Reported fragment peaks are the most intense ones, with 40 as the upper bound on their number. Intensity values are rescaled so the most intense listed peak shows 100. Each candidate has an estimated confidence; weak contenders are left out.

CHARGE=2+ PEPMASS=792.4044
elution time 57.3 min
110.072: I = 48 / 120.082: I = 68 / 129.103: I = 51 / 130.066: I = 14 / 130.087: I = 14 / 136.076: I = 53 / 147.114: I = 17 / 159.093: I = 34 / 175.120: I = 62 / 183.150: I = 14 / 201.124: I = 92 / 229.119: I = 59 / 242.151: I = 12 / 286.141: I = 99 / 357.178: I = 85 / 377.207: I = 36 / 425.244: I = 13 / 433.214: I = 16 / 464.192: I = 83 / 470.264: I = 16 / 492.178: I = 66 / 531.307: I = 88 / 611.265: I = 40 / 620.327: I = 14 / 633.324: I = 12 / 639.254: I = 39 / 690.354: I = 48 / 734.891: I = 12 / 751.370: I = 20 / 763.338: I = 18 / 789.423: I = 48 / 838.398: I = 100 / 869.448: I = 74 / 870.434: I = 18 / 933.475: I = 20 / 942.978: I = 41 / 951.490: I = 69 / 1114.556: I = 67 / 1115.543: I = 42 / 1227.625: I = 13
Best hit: DLGALYLSMKDTEK
Confidence in the match: secure, 99%
Close rivals: none
Mods: none
Formula: C69H114N16O24S
Calculated monoisotopic mass: 1582.7913 Da
Share of listed intensity explained: 50%
Source protein: Pleckstrin (PLEK, P08567)
Protein positions: 125-138
Organism: Homo sapiens
Stretches of unproven order: K10-D11, T12-E13
Labelled peaks: y1 (147.114), y3 (377.207), y5 (620.327), y6 (751.370), y7 (838.398), y8 (951.490), y9 (1114.556), y10 (1227.625), y13(2+) (734.891), b2 (229.119), b3 (286.141), b4 (357.178), b5 (470.264), b6 (633.324), y1-H2O (129.103), y1-NH3 (130.087), y8-H2O (933.475), a2 (201.124), LGA internal (242.151), imm Y (136.076)

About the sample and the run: The sample is from Homo sapiens. The technique used to fragment the peptides was HCD.